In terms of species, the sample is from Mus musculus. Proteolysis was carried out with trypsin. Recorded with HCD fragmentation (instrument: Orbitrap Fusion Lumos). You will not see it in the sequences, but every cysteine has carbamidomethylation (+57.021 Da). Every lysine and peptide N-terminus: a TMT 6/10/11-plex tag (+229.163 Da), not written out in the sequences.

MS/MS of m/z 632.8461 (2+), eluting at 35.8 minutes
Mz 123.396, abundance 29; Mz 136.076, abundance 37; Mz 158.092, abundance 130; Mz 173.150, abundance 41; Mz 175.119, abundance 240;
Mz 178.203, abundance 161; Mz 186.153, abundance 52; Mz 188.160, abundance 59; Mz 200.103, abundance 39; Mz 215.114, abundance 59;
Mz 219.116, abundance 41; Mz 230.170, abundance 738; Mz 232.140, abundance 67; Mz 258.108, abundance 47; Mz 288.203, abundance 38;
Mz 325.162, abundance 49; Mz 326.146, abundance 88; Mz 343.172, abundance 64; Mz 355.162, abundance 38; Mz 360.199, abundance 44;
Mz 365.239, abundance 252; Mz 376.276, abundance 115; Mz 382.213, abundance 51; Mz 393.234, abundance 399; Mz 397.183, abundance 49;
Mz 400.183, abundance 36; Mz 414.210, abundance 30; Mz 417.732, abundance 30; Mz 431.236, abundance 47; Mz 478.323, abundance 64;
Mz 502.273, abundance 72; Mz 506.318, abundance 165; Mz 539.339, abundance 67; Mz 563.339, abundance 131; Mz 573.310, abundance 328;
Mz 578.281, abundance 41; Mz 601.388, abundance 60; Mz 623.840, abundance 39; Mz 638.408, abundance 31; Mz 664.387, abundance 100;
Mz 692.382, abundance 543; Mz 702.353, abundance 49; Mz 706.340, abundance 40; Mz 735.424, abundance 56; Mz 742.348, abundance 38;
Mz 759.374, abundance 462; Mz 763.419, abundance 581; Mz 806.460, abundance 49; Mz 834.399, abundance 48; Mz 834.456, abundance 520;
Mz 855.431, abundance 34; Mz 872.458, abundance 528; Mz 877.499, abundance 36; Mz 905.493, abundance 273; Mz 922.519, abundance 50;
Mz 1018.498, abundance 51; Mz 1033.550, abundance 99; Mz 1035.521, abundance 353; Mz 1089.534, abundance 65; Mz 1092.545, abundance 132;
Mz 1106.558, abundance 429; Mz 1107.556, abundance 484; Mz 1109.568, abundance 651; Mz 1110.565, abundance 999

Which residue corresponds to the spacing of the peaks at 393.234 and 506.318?
Spacing 113.084 -> leucine or isoleucine (L/I), residue mass 113.084.

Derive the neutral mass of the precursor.
1263.678 Da, i.e. (m/z − 1.00728) × 2.

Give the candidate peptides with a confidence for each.
YLGEAAAQGR (0.99)

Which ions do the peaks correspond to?
immonium Y = 136.076, y1-NH3 = 158.092, y1 = 175.119, internal AQ = 200.103, y2-NH3 = 215.114, tag ion = 230.170, y2 = 232.140, internal GEA = 258.108, y3-NH3 = 343.172, y3 = 360.199, a1 = 365.239, b1 = 393.234, y4-NH3 = 414.210, y4 = 431.236, a2 = 478.323, y5 = 502.273, b2 = 506.318, b3 = 563.339, y6 = 573.310, prec-H2O^2 = 623.840, a4 = 664.387, b4 = 692.382, y7 = 702.353, a5 = 735.424, y8-NH3 = 742.348, y8 = 759.374, b5 = 763.419, a6 = 806.460, b6 = 834.456, y9-NH3 = 855.431, y9 = 872.458, a7 = 877.499, b7 = 905.493, b8 = 1033.550